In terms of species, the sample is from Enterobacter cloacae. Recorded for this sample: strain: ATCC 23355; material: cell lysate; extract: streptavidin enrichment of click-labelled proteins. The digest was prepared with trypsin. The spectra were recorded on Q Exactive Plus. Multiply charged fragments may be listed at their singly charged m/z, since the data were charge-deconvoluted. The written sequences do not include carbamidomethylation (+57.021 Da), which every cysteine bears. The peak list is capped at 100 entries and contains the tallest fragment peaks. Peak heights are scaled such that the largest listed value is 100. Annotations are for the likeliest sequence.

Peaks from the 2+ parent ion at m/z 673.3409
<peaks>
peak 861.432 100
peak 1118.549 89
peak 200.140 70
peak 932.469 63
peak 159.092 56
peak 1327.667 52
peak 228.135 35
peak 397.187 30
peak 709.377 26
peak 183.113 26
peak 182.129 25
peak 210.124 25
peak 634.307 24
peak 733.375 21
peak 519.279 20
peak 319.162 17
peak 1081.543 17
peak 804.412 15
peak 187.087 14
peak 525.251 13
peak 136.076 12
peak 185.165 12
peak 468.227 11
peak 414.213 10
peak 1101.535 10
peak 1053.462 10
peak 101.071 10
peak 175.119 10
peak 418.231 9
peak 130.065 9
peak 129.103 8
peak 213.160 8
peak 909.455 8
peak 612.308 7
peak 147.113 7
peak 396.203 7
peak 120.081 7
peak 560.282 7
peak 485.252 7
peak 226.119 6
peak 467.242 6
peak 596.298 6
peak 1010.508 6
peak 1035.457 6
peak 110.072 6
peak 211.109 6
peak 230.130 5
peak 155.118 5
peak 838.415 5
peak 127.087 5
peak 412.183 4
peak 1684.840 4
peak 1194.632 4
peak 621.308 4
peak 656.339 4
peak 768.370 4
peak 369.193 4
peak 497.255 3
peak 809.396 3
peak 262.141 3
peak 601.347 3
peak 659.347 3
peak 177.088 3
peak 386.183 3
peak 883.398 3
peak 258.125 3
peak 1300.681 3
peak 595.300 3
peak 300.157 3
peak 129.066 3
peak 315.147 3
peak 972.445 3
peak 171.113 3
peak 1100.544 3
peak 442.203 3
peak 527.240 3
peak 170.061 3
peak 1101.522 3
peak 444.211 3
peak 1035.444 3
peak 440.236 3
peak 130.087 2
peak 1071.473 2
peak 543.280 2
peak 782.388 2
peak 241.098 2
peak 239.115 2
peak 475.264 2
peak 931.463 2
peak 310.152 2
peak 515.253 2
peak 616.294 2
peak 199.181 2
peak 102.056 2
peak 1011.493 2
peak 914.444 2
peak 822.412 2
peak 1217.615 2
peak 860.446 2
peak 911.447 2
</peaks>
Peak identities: y1+ +K 147.113; y2+ +D 262.141; y3+ +G 319.162; y4+ +V 418.231; y5+ +T 519.279; y6+ +D 634.307; y7+ +V 733.375; y8+ +A 804.412; y9+ +G 861.432; y10+ +A 932.469; y11+ +W 1118.549; y12+ +V 1217.615; b2+ +QV 228.135; b3+ +W 414.213; b4+ +A 485.252; y1-H2O+ 129.103; y1-NH3+ 130.087; y6-H2O+ 616.294; y11-H2O+ 1100.544; y11-NH3+ 1101.522; b2-H2O+ 210.124; b2-NH3+ 211.109; b3-H2O+ 396.203; b3-NH3+ 397.187; b4-H2O+ 467.242; b4-NH3+ 468.227; b5-NH3+ 525.251; b6-H2O+ 595.300; b8-H2O+ 809.396; a1+ 101.071; a2+ 200.140; int. AG 129.066; int. AV 171.113; int. WA-CO 230.130; int. WA 258.125; int. WAG 315.147; int. WAGA 386.183; imm(W) 159.092
Putative peptide: QVWAGAVDTVGDK
Probability: 99%
Mods: none; Molecular formula: C59H92N16O20; Calculated mass: 1344.6674 Da; Error: -0.1 ppm; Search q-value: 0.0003